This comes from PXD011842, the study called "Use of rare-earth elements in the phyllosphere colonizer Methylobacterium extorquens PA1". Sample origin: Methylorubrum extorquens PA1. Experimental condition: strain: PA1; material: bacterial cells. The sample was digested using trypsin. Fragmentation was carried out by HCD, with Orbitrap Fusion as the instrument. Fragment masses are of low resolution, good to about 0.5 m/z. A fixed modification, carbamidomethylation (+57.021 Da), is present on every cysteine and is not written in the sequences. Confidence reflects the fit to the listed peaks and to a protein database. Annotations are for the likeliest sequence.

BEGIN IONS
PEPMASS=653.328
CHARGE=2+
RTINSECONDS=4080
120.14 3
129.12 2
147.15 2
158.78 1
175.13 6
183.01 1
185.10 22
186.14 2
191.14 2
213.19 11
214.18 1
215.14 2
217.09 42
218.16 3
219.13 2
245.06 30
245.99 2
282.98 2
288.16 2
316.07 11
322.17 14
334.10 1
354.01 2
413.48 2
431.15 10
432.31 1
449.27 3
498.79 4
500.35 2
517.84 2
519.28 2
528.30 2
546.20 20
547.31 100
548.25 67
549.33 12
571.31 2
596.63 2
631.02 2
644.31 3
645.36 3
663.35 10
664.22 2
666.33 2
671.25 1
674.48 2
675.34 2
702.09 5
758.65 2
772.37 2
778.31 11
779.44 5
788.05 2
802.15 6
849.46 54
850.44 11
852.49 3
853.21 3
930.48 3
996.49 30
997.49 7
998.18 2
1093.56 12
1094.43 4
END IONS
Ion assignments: 120.14: immonium F, 175.13: y1, 185.10: a2, 213.19: b2, 322.17: y2, 498.79: y8^2, 528.30: b5, 547.31: y9^2, 644.31: prec-H2O^2, 645.36: y5-H2O, 663.35: y5, 664.22: y5 isotope, 778.31: y6, 779.44: y6 isotope, 849.46: y7, 850.44: y7 isotope, 996.49: y8, 997.49: y8 isotope, 1093.56: y9, 1094.43: y9 isotope
Top hit: LVPFADDPEFR
Estimated probability: 99%
Other contenders: nothing close
Mods: none
Chemical formula: C61H88N14O18
Bond coverage: 7 of 10
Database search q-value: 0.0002